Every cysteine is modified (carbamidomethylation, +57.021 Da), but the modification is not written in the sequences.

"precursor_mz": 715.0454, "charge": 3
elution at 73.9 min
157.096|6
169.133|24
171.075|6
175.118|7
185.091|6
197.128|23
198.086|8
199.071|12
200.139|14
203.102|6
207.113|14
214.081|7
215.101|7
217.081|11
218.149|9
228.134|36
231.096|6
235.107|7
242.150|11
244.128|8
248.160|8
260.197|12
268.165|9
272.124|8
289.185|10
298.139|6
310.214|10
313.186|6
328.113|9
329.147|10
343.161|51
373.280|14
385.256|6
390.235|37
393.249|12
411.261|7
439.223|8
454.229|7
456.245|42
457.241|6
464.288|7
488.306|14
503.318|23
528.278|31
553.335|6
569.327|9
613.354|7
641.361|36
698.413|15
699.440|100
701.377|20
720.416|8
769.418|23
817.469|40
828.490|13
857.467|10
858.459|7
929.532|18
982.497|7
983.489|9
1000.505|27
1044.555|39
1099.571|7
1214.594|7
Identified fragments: y2 +AK = 218.15, y3 +A = 289.19, y4 +T = 390.24, y5 +I = 503.32, y7 +PV = 699.44, y8 +E = 828.49, y9 +T = 929.53, y10 +D = 1044.56, b2 +KA = 200.14, b4 +QE = 457.24, b5 +A = 528.28, b6 +L = 641.36, b7 +Q = 769.42, b10 +SSG = 1000.51, b11 +V = 1099.57, b12 +D = 1214.59, b10-H2O = 982.50, b10-NH3 = 983.49, internal-GV = 157.10, internal-PV-CO = 169.13, internal-PV = 197.13, internal-DT-H2O = 199.07, internal-TE-CO = 203.10, internal-VD = 215.10, internal-DT = 217.08, internal-TE = 231.10, internal-LQ = 242.15, internal-SGV = 244.13, internal-GVD = 272.12, internal-PVI = 310.21, internal-ALQ = 313.19, internal-AQE = 329.15, internal-PVIT = 411.26, internal-PVITAA = 553.34
Sequence: KAQEALQSSGVDTEPVITAAK (99%)
Chemical formula: C91H155N25O34
Precursor mass error: -1.1 ppm
Explained intensity: 58%
Bonds covered: 14 of 20
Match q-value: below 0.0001
Protein's organism: Glycine max
Precursor neutral mass: 2142.114 Da

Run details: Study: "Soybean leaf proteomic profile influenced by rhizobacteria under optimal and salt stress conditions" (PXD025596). Sampled organism(s): Glycine max. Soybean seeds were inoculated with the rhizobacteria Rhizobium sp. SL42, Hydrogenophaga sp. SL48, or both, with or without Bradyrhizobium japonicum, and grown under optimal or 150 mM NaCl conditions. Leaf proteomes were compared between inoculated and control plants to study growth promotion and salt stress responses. The sample: material: leaf; setting: growth chamber, vermiculite; time: 28 days after planting. Protein digestion was performed with trypsin. Recorded on Q Exactive HF.